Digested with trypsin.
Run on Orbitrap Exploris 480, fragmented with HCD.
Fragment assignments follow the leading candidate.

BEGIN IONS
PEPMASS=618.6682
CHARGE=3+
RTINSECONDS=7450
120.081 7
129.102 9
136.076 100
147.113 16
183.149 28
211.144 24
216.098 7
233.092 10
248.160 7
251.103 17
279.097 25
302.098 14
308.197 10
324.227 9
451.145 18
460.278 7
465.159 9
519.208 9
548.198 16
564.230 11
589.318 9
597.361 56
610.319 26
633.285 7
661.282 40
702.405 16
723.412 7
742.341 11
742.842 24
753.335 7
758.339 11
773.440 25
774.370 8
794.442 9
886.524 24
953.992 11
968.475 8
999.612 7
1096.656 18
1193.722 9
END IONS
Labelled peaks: 129.102 y1-H2O, 136.076 imm Y, 147.113 y1, 183.149 PI-CO internal, 211.144 PI internal, 251.103 a2, 279.097 b2, 308.197 PIP internal, 324.227 PIL internal, 451.145 b4, 460.278 y4, 548.198 b5, 589.318 y5, 597.361 y11++, 633.285 a6, 661.282 b6, 702.405 y6, 758.339 b7, 773.440 y7, 886.524 y8, 968.475 b9, 999.612 y9, 1096.656 y10, 1193.722 y11
Candidate sequences: {"YDGDPIPPILALEIAEK": "99%"}
Calculated mass: 1852.9822 Da; Precursor mass error: +0.3 ppm; Explained intensity: 74%; Backbone bonds with an ion: 12 of 16; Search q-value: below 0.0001; Neutral mass: 1852.983 Da; Order not shown by the fragments: Y1-D2, G3-D4, I14-E16